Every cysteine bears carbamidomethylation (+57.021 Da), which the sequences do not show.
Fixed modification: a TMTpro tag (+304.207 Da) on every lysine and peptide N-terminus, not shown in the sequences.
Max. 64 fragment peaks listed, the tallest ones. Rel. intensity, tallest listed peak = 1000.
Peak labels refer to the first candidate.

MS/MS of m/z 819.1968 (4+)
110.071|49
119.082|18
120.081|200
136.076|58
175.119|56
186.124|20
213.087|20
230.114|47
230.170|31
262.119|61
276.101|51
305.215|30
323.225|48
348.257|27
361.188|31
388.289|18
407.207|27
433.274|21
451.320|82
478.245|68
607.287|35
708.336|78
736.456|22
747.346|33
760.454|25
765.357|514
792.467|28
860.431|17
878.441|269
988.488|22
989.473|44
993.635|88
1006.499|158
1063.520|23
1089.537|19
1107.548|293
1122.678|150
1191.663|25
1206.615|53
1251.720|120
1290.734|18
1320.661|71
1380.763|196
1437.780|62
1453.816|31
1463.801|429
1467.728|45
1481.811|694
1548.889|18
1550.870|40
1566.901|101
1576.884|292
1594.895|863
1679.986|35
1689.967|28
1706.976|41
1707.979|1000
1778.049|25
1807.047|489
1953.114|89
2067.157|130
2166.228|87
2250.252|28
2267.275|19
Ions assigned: 175.119 = y1 +R, 407.207 = y3 +TM, 478.245 = y4 +A, 607.287 = y5 +E, 708.336 = y6 +T, 765.357 = y7 +G, 878.441 = y8 +L, 1006.499 = y9 +Q, 1107.548 = y10 +T, 1206.615 = y11 +V, 1320.661 = y12 +N, 1467.728 = y13 +F, 433.274 = b1 +Q, 993.635 = b3 +QK, 1122.678 = b4 +E, 1251.720 = b5 +E, 1380.763 = b6 +E, 1481.811 = b7 +T, 1594.895 = b8 +I, 1707.979 = b9 +L, 1807.047 = b10 +V, 747.346 = y7-H2O, 860.431 = y8-H2O, 988.488 = y9-H2O, 989.473 = y9-NH3, 1089.537 = y10-H2O, 1463.801 = b7-H2O, 1576.884 = b8-H2O, 1689.967 = b9-H2O, 2250.252 = b14-H2O, 1453.816 = a7, 1566.901 = a8, 1679.986 = a9, 230.114 = int. TQ, 262.119 = int. FN, 361.188 = int. VFN, 120.081 = Imm-F, 305.215 = cleaved tag
ID: QQKEEETILVFNVTQLGTEATMR 0.99
Chemical formula: C130[13C]14H239N33[15N]4O46S
Precursor mass error: +0.3 ppm
Protein match: Vacuolar protein sorting 13 homolog C (Vps13c, A0A8I5ZMR7)
Measured neutral mass: 3272.758 Da
Order not fixed by the main ion series: Q2-K3, T21-M22

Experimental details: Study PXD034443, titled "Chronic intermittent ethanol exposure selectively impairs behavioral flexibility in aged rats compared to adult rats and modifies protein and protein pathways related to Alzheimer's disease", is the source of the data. Taxonomy: Rattus norvegicus. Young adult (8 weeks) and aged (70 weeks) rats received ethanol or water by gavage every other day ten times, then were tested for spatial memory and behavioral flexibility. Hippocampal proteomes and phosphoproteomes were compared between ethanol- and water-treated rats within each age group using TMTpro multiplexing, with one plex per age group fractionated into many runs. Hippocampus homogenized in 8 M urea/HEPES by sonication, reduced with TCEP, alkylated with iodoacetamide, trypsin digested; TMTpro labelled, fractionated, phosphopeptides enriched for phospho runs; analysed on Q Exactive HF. Conditions of this sample: material: hippocampus; time: young adult (8 weeks old at start); tmt mix: ethanol gavage and water gavage rats; fraction: 3. The peptides come from proteins digested with trypsin. The spectra were recorded on Q Exactive HF.